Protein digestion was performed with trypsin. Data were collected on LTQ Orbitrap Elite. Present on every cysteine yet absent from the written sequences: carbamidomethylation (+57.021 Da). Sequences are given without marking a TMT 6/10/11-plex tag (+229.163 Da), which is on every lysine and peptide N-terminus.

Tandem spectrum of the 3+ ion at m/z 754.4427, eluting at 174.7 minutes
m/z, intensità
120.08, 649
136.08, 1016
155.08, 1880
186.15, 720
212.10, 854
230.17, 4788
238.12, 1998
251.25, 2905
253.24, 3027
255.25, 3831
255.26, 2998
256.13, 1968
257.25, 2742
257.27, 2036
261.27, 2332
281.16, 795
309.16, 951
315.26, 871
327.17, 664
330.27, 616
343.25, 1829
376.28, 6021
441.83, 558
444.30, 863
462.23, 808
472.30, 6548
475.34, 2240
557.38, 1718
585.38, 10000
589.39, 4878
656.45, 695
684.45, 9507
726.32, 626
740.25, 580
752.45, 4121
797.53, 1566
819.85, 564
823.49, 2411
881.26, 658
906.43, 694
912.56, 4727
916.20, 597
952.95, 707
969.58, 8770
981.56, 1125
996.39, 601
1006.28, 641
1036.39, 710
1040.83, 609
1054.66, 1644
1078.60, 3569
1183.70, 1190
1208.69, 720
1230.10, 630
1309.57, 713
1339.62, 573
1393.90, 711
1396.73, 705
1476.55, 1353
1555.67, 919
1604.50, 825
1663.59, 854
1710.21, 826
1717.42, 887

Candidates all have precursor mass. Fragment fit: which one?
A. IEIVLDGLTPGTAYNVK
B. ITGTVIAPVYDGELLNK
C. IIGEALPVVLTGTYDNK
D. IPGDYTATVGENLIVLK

The answer is A. Matches (b and y ions) = 14 for A, 3 for B, 2 for C and 2 for D.

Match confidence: almost certain, 99%
Labelled peaks:
585.38  b3+
684.45  b4+
969.58  b7+
472.30  b2+
376.28  y1+
589.39  y3+
230.17  whole tag
912.56  b6+
752.45  y4+
1078.60  y8+
823.49  y5+
475.34  y2+
238.12  TPG-H2O internal
256.13  TPG internal
155.08  PG internal
343.25  b1+
557.38  a3+
797.53  b5+
981.56  y7+
136.08  imm(Y)
315.26  a1+
444.30  a2+
656.45  a4+
327.17  PGTA internal